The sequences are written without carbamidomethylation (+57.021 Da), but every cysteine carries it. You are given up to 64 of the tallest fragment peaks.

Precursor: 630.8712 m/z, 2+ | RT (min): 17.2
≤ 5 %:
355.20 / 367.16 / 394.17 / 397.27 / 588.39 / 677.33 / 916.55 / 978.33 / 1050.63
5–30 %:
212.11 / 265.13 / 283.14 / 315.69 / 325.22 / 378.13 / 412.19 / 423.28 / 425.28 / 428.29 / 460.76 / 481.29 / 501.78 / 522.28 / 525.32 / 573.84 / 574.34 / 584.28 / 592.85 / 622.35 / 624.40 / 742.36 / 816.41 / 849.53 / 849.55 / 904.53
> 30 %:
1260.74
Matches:
* NPAEPKPVPLAK - very high, 99%
Mods: none; Formula: C58H97N15O16; Calculated monoisotopic mass: 1259.7238 Da; Matched intensity: 45%; Cleavage: one end was not made by the enzyme
Fragment annotation:
mz,ion
265.13,b3-H2O+
283.14,b3+
325.22,internal KPV
355.20,internal EPK
394.17,b4-H2O+
412.19,b4+
425.28,y8++
428.29,y4+
481.29,y9-NH3++
525.32,y10++
573.84,y11++
622.35,parent-NH3++
624.40,y6+
816.41,b8-NH3+
849.55,y8+

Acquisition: Sample origin: Chlamydomonas reinhardtii. Conditions of this sample: material: purified mitochondria; extract: immunoprecipitation eluate. The proteins were cleaved with trypsin. MS instrument: Q Exactive.